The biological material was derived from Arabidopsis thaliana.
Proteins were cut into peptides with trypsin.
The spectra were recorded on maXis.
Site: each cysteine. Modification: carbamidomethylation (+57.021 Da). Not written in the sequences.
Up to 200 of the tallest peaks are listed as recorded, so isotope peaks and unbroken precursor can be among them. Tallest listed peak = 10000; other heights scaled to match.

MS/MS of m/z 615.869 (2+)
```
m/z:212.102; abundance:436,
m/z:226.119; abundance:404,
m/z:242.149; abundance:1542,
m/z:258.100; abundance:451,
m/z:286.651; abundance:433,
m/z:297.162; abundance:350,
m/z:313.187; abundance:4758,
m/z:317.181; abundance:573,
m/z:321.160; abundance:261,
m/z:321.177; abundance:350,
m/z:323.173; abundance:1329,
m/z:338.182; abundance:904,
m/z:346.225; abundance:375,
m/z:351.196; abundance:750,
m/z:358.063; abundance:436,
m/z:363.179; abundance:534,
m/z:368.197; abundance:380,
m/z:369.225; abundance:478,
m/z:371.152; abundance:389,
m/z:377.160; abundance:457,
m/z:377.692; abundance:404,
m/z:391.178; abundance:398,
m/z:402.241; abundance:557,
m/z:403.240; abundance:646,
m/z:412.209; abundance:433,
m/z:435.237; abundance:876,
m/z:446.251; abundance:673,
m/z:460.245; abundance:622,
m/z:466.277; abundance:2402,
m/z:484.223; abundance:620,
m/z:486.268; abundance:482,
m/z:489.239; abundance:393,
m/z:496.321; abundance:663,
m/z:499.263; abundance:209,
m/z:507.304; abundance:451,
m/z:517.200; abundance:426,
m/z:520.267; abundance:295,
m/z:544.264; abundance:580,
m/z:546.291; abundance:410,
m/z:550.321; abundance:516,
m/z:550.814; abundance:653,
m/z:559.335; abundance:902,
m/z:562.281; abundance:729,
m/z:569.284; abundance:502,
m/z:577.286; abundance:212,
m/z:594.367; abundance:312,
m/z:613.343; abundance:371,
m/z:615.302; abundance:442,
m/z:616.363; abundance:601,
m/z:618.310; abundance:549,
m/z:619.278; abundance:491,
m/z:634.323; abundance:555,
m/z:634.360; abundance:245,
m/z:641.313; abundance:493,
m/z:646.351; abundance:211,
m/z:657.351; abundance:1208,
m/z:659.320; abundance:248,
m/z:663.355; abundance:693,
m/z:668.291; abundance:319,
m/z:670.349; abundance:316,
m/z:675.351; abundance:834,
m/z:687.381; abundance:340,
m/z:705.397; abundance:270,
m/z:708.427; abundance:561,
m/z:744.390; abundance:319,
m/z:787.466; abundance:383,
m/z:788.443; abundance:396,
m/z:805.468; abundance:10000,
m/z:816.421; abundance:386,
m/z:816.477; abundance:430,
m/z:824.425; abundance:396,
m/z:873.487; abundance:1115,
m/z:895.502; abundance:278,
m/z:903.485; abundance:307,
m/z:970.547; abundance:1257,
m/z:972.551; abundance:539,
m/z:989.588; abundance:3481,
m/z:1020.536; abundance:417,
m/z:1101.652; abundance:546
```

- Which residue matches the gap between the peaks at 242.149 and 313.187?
  It works out to 71.038, which fits alanine (A) (residue mass 71.037).

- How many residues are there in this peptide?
  Its length is 11 residues.

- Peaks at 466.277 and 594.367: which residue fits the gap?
  Gap: 128.090 | Match: lysine (K) | Residue mass: 128.095

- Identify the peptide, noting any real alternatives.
  IQALPNKPPPR
Est. probability: 99%

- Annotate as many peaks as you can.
  212.102 is internal PN, 242.149 is b_2, 313.187 is b_3, 369.225 is y_3, 403.240 is y_7^2+, 466.277 is y_4, 550.814 is y_10-NH3^2+, 559.335 is y_10^2+, 594.367 is y_5, 788.443 is y_7-NH3, 805.468 is y_7, 972.551 is y_9-NH3, 989.588 is y_9

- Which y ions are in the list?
  y3, y4, y5, y7, y9 and y10.

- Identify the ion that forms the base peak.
  Identity of m/z 805.468: y_7 - the last 7 residues (PNKPPPR), charge 1+.

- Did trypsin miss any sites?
  Zero missed sites.

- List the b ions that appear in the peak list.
  b2 and b3.